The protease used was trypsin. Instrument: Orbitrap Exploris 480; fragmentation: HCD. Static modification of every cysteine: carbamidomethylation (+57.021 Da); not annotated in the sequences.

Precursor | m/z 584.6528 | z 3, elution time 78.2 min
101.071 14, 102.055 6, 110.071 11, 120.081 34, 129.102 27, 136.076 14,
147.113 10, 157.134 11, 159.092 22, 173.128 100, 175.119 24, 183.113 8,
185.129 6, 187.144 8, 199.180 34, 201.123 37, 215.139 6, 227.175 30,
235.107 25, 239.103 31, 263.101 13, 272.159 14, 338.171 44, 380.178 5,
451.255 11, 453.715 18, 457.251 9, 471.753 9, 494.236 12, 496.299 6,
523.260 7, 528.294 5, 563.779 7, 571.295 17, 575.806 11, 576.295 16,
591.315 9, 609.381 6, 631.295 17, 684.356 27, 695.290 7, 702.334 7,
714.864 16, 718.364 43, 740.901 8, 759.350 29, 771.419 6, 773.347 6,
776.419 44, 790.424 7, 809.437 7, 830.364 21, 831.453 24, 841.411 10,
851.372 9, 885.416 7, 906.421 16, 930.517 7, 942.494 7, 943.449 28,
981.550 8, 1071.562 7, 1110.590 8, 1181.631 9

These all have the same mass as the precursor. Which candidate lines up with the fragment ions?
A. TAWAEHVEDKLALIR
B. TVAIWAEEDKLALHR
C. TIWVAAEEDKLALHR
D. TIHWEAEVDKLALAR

Answer: B, TVAIWAEEDKLALHR. In terms of matched b and y ions, the counts are 2 for A, 12 for B, 8 for C and 2 for D.

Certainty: very high, 99%
Annotation: 173.128 -> a2 | 776.419 -> y13²⁺ | 201.123 -> b2 | 684.356 -> y11²⁺ | 175.119 -> y1 | 159.092 -> Imm-W | 272.159 -> b3 | 110.071 -> Imm-H | 1181.631 -> y10 | 591.315 -> y10²⁺ | 740.901 -> y12²⁺ | 1110.590 -> y9 | 981.550 -> y8 | 183.113 -> b2-H2O | 563.779 -> b10-NH3²⁺ | 609.381 -> y5 | 102.055 -> Imm-E | 496.299 -> y4
Likely co-fragmented peptide: DFFGAHGFDR, charge 2, m/z 584.76; its peaks: 263.101 -> b2 | 494.236 -> y4 | 631.295 -> y5 | 702.334 -> y6 | 759.350 -> y7 | 906.421 -> y8